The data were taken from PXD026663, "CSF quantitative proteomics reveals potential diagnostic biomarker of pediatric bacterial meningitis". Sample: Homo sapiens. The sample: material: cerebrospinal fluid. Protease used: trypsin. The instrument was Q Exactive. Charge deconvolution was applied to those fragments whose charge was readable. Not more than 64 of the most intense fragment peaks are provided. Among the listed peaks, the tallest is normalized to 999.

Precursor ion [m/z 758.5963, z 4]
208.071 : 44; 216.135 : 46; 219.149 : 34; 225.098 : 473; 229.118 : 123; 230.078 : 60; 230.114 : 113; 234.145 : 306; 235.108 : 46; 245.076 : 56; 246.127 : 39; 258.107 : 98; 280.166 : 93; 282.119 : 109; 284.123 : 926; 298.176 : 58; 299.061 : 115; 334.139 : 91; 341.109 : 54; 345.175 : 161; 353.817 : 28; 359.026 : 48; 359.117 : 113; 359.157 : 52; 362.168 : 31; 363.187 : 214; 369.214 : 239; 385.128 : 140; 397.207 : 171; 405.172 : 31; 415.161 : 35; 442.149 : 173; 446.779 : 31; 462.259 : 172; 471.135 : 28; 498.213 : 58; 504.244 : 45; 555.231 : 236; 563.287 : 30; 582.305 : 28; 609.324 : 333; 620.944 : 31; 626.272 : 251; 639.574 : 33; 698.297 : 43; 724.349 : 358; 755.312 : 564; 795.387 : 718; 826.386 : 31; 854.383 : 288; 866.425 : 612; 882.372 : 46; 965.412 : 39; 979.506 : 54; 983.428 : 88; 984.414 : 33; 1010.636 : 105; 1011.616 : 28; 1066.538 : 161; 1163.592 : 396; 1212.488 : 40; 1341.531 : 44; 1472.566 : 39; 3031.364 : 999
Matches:
  (cam)-SHC(cam)IAEVENDEMPADLPSLAADFVESK, 50%
  SH(cam)C(cam)IAEVENDEMPADLPSLAADFVESK, 15%
The fragments leave the site open.
Measured neutral mass: 3030.356 Da
Fragment assignments (best match): 3031.364 precursor, 284.123 int PAD, 795.387 y7, 866.425 y8, 755.312 b6, 1163.592 y11, 724.349 y6, 609.324 y5, 234.145 y2, 854.383 b7, 626.272 b5, 369.214 int PSLA, 555.231 b4, 363.187 y3, 442.149 b3, 462.259 y4, 397.207 int PADL, 1066.538 y10, 345.175 y3-H2O, 229.118 int EV, 359.117 int END, 282.119 b2, 258.107 int AAD, 280.166 int LPS-H2O, 334.139 int ADF, 983.428 b8, 230.078 int ND, 298.176 int LPS, 245.076 int DE, 341.109 int END-H2O, 979.506 y9, 216.135 y2-H2O, 1341.531 b11, 1212.488 b10, 1472.566 b12, 965.412 b8-H2O, 415.161 int MPAD, 362.168 int DFV, 826.386 a7, 582.305 y11++